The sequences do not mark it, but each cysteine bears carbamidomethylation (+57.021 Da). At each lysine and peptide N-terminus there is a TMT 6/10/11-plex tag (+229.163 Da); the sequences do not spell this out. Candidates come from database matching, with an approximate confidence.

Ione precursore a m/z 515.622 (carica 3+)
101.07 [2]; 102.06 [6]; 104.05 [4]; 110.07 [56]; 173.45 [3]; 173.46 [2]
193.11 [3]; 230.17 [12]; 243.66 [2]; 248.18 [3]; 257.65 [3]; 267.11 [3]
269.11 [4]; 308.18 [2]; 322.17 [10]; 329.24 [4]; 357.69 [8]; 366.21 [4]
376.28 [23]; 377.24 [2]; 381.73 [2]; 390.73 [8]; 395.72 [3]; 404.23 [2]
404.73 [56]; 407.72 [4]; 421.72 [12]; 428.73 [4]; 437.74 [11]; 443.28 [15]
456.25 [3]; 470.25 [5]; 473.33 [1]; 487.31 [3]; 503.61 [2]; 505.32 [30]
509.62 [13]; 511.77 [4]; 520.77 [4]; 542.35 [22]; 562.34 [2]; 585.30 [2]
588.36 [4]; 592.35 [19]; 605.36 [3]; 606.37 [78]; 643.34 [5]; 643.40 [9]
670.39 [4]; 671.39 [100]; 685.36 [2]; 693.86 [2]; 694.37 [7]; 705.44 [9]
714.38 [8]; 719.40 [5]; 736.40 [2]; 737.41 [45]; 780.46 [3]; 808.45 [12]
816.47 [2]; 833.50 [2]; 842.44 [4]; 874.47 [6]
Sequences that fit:
  VNVEHMTEK	0.99
Modified residues: only the fixed ones; Elemental formula: C61[13C]8H115N15[15N]2O20S; Calculated mass: 1543.8434 Da; Explained intensity: 79%; Bonds covered: 8 of 8; From protein: ATP-dependent 6-phosphofructokinase, liver type (PFKL, P17858); Protein positions: 606-614; Organism: Homo sapiens; Stretches of unproven order: none
Explained peaks:
102.06: imm(E)
104.05: imm(M)
110.07: imm(H)
230.17: intact tag
267.11: int EH
269.11: int HM
329.24: b1
376.28: y1
395.72: b5-H2O^2+
404.73: b5^2+
428.73: y5-H2O^2+
437.74: y5^2+
443.28: b2
470.25: b6^2+
487.31: y2-H2O
505.32: y2
509.62: prec-H2O^3+
511.77: b7-H2O^2+
520.77: b7^2+
542.35: b3
585.30: b8^2+
588.36: y3-H2O
606.37: y3
643.40: a4
671.39: b4
719.40: y4-H2O
737.41: y4
780.46: a5
808.45: b5
874.47: y5
Another precursor seems to contribute: FHEAQLSEK, 3+, precursor 516.29. Ions: y3 592.35, b3 643.34, y4 705.44, b4 714.38, y5 833.50, b5 842.44

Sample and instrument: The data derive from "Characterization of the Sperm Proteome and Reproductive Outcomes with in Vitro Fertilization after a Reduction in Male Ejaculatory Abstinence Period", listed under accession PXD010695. Taxon: Homo sapiens. The sample: material: sperm from semen; clinical group: normal. The protease here was trypsin. Fragment spectra were generated by HCD and measured on Orbitrap Fusion.